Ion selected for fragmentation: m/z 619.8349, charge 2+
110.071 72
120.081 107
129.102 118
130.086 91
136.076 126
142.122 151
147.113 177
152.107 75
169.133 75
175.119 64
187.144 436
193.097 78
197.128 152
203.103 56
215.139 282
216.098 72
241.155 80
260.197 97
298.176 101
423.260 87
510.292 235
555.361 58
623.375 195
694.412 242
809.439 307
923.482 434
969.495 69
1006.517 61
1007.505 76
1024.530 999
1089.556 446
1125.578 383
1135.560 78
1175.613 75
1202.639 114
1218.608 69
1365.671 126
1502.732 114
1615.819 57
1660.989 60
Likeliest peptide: LTTNDALSYLK
ID confidence: high
Runners-up: none
Elemental formula: C55H91N13O19
Precursor mass error: -0.1 ppm
Intensity explained: 71%
Backbone bonds with an ion: 10 of 10
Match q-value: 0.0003
Measured neutral mass: 1237.655 Da
Stretches of unproven order: none
Assignments: 1024.53: y9, 187.14: a2, 923.48: y8, 1125.58: y10, 809.44: y7, 215.14: b2, 694.41: y6, 510.29: y4, 623.38: y5, 147.11: y1, 197.13: b2-H2O, 136.08: imm(Y), 129.10: y1-H2O, 298.18: b3-H2O, 260.20: y2, 130.09: y1-NH3, 423.26: y3, 1007.51: y9-NH3, 216.10: int(TN), 1006.52: y9-H2O, 203.10: int(TT)

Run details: Sample organism: Nicotiana benthamiana. Sample conditions: material: leaf nuclear fractions and isolated Cajal bodies; extract: fluorescence-activated sorted nuclei and particles, crosslink reversed; method: label-free, Orbitrap Exploris 480, top20 HCD; pooled peak list. The proteins had been digested by trypsin. Charge deconvolution was applied to those fragments whose charge was readable.